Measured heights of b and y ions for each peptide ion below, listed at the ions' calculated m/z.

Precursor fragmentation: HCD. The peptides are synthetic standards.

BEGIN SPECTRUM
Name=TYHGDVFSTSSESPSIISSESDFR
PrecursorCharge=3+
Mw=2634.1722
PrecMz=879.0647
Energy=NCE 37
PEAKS
* 175.119/165 [y1]
* 322.187/999 [y2]
* 402.177/160 [b3]
* 437.214/43 [y3]
* 459.199/35 [b4]
* 524.246/145 [y4]
* 574.226/200 [b5]
* 619.307/11 [y11^2]
* 653.289/62 [y5]
* 656.278/17 [b12^2]
* 673.294/301 [b6]
* 740.321/208 [y6]
* 820.362/189 [b7]
* 827.353/667 [y7]
* 907.394/94 [b8]
* 908.416/39 [y17^2]
* 940.437/496 [y8]
* 948.437/11 [b18^2]
* 1008.442/36 [b9]
* 1053.521/106 [y9]
* 1095.474/41 [b10]
* 1140.553/147 [y10]
* 1182.506/23 [b11]
* 1237.606/347 [y11]
* 1311.549/44 [b12]
* 1324.638/65 [y12]
* 1398.581/44 [b13]
* 1453.681/11 [y13]
* 1540.713/15 [y14]
END SPECTRUM

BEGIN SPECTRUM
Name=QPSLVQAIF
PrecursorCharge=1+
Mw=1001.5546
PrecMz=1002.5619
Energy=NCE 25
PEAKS
* 226.119/46 [b2]
* 426.235/168 [b4]
* 478.266/242 [y4]
* 525.303/553 [b5]
* 653.362/320 [b6]
* 724.399/829 [b7]
* 837.483/999 [b8]
* 874.503/57 [y8]
END SPECTRUM

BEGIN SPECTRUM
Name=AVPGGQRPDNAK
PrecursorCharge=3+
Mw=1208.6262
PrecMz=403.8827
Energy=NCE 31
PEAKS
* 147.113/243 [y1]
* 171.113/170 [b2]
* 218.150/89 [y2]
* 332.193/149 [y3]
* 414.720/9 [y7^2]
* 443.230/129 [y8^2]
* 447.220/84 [y4]
* 471.741/999 [y9^2]
* 520.268/820 [y10^2]
* 544.273/90 [y5]
* 700.374/18 [y6]
* 828.432/8 [y7]
* 885.454/53 [y8]
* 942.475/231 [y9]
END SPECTRUM

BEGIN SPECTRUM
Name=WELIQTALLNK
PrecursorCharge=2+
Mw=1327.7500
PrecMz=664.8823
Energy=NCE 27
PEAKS
* 147.113/51 [y1]
* 261.156/187 [y2]
* 316.129/999 [b2]
* 374.240/168 [y3]
* 394.237/16 [y7^2]
* 429.213/529 [b3]
* 450.779/11 [y8^2]
* 487.324/142 [y4]
* 507.321/24 [y9^2]
* 542.297/88 [b4]
* 558.361/127 [y5]
* 659.409/290 [y6]
* 670.356/28 [b5]
* 787.467/622 [y7]
* 842.441/23 [b7]
* 900.551/539 [y8]
* 955.525/26 [b8]
* 1013.635/830 [y9]
* 1068.609/14 [b9]
* 1142.678/183 [y10]
* 1182.652/6 [b10]
END SPECTRUM